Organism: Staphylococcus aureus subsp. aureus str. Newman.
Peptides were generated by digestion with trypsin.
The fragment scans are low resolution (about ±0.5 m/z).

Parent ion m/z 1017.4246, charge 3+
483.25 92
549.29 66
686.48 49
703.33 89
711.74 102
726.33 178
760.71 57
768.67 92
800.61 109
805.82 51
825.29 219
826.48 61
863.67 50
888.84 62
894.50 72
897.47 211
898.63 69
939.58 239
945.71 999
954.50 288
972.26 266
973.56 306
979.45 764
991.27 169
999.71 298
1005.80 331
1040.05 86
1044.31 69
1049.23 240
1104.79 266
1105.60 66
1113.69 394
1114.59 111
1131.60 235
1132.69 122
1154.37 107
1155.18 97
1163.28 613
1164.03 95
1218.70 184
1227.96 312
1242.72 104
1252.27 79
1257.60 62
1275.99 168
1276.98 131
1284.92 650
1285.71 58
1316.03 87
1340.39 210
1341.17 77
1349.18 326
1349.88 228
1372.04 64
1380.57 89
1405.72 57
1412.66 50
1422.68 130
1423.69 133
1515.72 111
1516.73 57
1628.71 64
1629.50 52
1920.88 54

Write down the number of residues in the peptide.
Residue count: 25.

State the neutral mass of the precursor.
3049.252 Da = 3 × (m/z − 1.00728).

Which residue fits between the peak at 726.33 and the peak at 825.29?
The gap is 98.96, which matches valine (V), residue mass 99.07.

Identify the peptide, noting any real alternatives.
{"DTHENEVESTDEEIYQSEDNHQEHK[+8.0142]": 0.99}

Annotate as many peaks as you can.
483.25 -> b4, 549.29 -> y4, 686.48 -> y5, 711.74 -> y11++, 726.33 -> b6, 768.67 -> y12++, 800.61 -> y6, 805.82 -> b14-H2O++, 825.29 -> b7, 826.48 -> b7 iso1, 897.47 -> y14++ or y7-H2O, 945.71 -> y23+++, 954.50 -> b8, 979.45 -> y24+++, 1005.80 -> y16++, 1040.05 -> y17-H2O++, 1044.31 -> y8, 1049.23 -> y17++, 1104.79 -> y18-H2O++, 1113.69 -> y18++, 1131.60 -> y9, 1132.69 -> y9 iso1, 1163.28 -> y19++, 1218.70 -> y20-H2O++, 1227.96 -> y20++, 1242.72 -> b21-H2O++ or y10-NH3, 1257.60 -> b11, 1284.92 -> y21++, 1340.39 -> y22-H2O++, 1349.18 -> y22++, 1405.72 -> y11-NH3, 1422.68 -> y11, 1423.69 -> y11 iso1, 1515.72 -> b13, 1516.73 -> b13 iso1, 1628.71 -> b14